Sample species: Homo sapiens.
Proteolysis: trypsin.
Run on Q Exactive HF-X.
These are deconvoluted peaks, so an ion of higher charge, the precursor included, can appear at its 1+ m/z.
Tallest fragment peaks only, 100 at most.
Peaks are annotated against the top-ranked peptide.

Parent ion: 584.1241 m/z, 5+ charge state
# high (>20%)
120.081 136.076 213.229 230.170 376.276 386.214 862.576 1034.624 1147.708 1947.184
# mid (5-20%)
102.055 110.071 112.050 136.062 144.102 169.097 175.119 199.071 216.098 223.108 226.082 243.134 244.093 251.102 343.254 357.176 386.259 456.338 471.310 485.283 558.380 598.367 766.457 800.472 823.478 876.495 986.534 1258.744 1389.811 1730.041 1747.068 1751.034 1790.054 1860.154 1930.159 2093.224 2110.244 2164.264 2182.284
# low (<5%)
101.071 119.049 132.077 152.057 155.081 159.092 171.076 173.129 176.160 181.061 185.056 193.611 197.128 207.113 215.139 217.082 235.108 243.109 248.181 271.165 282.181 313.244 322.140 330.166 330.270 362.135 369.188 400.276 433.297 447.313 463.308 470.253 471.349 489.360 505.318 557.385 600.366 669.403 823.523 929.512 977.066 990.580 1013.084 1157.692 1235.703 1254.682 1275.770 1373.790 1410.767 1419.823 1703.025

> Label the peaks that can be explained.
imm Q: 101.071
imm E: 102.055
imm Y: 136.076
ES-H2O internal: 199.071
YA-CO internal: 207.113
EL-CO internal: 215.139
a2: 216.098
ES internal: 217.082
SY-CO internal: 223.108
b2-H2O: 226.082
cleaved tag: 230.170
YA internal: 235.108
NQ internal: 243.109
EL internal: 243.134
b2: 244.093
SY internal: 251.102
SYA internal: 322.140
LES internal: 330.166
b3: 357.176
y1: 376.276
LK[TMT6plex] internal: 471.349
y2: 505.318
SLK[TMT6plex] internal: 558.380
K[TMT6plex]NQ internal: 600.366
y3: 862.576
y5: 1034.624
y6: 1147.708
y7-NH3: 1258.744
y7: 1275.770
y8: 1389.811
y9-NH3: 1730.041
y9: 1747.068
y10: 1860.154
y11-NH3: 1930.159
y11: 1947.184
y12-NH3: 2093.224
y12: 2110.244
y13-NH3: 2164.264

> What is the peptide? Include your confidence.
NELESYAYSLK[TMT6plex]NQIGDK[TMT6plex]EK[TMT6plex] (confidence 0.99)